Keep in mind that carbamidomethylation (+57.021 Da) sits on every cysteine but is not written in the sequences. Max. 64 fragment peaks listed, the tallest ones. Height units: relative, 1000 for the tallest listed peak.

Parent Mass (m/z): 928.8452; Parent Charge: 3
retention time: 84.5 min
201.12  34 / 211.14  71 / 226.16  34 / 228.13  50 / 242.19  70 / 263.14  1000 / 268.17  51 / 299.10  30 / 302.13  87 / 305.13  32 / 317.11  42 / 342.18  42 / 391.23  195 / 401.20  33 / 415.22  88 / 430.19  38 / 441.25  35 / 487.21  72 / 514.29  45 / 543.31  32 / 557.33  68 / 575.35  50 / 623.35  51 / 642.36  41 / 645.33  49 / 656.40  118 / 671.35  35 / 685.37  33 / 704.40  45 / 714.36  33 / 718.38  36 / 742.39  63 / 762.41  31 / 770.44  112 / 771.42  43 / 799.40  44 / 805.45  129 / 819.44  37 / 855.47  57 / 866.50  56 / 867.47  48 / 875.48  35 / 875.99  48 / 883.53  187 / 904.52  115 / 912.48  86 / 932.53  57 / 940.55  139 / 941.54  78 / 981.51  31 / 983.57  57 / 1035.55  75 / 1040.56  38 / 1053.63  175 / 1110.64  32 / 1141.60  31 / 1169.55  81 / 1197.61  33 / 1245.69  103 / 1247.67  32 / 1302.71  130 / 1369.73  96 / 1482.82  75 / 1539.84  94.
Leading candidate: KITDVVNIGIGGSDLGPLMVTEALKPF (secure)
PTMs: none
Elemental formula: C126H210N30O38S
Precursor mass error: -0.2 ppm
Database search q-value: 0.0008
Protein: Glucose-6-phosphate isomerase (PSYICH_LOCUS11552, A0A9P0D3Q4)
Observed mass: 2783.514 Da
Peptide ends: one end was not made by the enzyme
Residues the ladder does not order: K1-I2, T3-V5, G12-D14, P17-L18, A23-L24, P26-F27
Peak annotations: 263.14 -> y2, 391.23 -> y3, 883.53 -> b8, 1053.63 -> b10, 940.55 -> b9, 1302.71 -> y12, 805.45 -> y7, 656.40 -> b6, 904.52 -> y8, 770.44 -> b7, 1245.69 -> y11, 1369.73 -> b14, 1539.84 -> b16, 415.22 -> internal TDVV, 302.13 -> internal TEA, 1482.82 -> b15, 1035.55 -> y9, 211.14 -> internal PL, 242.19 -> b2, 557.33 -> b5, 866.50 -> b8-NH3, 268.17 -> internal LGP, 623.35 -> y11^2+, 575.35 -> y5, 228.13 -> internal NI, 704.40 -> y6, 317.11 -> internal GGSD, 342.18 -> internal PLM, 671.35 -> internal PLMVTE, 441.25 -> internal PLMV, 201.12 -> internal VT, 226.16 -> internal KP, 401.20 -> internal VTEA, 685.37 -> b14^2+, 1110.64 -> b11

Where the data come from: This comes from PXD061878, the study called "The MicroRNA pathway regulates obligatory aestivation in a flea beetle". Taxonomy: Psylliodes chrysocephalus. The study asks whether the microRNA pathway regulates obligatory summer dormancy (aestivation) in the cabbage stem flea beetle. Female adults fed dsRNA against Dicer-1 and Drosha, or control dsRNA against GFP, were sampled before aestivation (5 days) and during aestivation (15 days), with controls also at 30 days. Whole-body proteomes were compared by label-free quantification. Sample conditions: material: whole body, adult females (pool of 4). Digestion protease: trypsin. For these measurements the instrument was Q Exactive and fragmentation was done by HCD.